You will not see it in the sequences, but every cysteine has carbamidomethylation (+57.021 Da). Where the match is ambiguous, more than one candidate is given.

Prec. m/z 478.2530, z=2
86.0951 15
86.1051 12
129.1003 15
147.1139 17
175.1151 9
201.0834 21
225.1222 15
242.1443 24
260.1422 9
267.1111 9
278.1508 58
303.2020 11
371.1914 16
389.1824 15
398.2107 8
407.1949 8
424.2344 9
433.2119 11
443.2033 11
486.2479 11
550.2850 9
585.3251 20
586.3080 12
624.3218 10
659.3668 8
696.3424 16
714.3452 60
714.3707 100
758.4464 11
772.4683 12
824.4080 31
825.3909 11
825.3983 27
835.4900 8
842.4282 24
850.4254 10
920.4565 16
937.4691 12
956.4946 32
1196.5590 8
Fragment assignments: 147.1139 -> y1, 486.2479 -> y4, 585.3251 -> y5, 714.3707 -> y6, 842.4282 -> y7, 371.1914 -> b3, 696.3424 -> y6-H2O, 824.4080 -> y7-H2O, 825.3909 -> y7-NH3, 225.1222 -> b2-NH3, 86.0951 -> immonium L/I
Suggested sequence: LQEVMAHK (confidence 40%); alternatively QLEVMAHK (confidence 35%); alternatively none of these (confidence 25%)
Two adjacent residues could be the other way round.

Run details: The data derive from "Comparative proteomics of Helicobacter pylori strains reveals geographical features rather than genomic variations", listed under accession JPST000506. The digest was prepared with trypsin.